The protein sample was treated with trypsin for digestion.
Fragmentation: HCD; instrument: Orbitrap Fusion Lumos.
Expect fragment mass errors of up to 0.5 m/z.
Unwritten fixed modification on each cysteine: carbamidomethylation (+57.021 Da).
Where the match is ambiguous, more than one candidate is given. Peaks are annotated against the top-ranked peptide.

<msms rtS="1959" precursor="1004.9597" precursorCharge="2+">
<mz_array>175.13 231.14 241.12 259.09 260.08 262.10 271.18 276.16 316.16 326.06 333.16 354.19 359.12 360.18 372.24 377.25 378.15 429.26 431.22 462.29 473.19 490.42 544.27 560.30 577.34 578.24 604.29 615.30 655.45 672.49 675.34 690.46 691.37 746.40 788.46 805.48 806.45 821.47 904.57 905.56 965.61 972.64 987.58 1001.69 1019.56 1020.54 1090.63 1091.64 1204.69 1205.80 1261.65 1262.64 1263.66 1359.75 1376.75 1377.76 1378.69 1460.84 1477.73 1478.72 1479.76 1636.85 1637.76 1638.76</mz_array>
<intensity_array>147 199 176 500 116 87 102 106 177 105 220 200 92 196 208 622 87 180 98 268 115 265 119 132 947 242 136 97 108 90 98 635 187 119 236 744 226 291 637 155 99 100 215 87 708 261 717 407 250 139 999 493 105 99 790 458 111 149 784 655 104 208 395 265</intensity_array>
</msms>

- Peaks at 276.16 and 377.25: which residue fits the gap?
  The two peaks differ by 101.09; this matches threonine (T), residue mass 101.05.

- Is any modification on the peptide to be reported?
  None.

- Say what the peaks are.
  175.13 = y1; 276.16 = y2; 377.25 = y3; 490.42 = y4; 577.34 = y5; 690.46 = y6; 805.48 = y7; 904.57 = y8; 1019.56 = y9; 1090.63 = y10; 1204.69 = y11; 1261.65 = y12; 1376.75 = y13; 1477.73 = y14; 1637.76 = y15; 259.09 = b2; 372.24 = b3; 360.18 = y3-NH3; 560.30 = y5-NH3; 672.49 = y6-H2O; 788.46 = y7-NH3; 1359.75 = y13-NH3; 241.12 = b2-H2O; 354.19 = b3-H2O; 615.30 = b5-H2O; 231.14 = a2; 378.15 = y3 M+1; 578.24 = y5 M+1; 691.37 = y6 M+1; 806.45 = y7 M+1; 905.56 = y8 M+1; 1020.54 = y9 M+1; 1091.64 = y10 M+1; 1205.80 = y11 M+1; 1262.64 = y12 M+1; 1377.76 = y13 M+1; 1478.72 = y14 M+1; 1638.76 = y15 M+1

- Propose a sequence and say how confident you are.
  - EELCTDGNADVDISITTR [0.99]